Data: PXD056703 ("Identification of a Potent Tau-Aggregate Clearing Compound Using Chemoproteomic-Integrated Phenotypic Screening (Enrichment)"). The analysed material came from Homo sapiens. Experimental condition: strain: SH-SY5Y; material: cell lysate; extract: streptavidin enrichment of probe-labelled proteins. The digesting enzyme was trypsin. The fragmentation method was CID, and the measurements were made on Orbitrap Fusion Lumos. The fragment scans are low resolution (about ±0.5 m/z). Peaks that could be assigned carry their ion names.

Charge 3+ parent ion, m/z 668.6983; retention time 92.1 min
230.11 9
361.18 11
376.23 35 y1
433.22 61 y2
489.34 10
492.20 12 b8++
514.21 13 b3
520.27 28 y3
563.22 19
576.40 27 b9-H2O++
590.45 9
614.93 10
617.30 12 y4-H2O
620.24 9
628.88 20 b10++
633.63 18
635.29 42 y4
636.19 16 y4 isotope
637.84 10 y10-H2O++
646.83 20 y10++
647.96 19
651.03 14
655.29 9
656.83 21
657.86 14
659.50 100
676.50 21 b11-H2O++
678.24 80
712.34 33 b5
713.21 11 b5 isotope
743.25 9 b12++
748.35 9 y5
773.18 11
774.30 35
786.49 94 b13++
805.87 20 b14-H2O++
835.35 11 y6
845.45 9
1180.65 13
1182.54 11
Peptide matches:
1. [TMT6plex]-AVNPTPSSWSLDSGK[TMT6plex]	0.99
Modifications: a TMT 6/10/11-plex tag on the N-terminus and a TMT 6/10/11-plex tag on K15; Mass error: +0.1 ppm; Protein: Dedicator of cytokinesis protein 4 (DOCK4, Q8N1I0); Location: 1760-1774; Organism: Homo sapiens; Order not fixed by the main ion series: A1-N3, P4-T5, P6-S8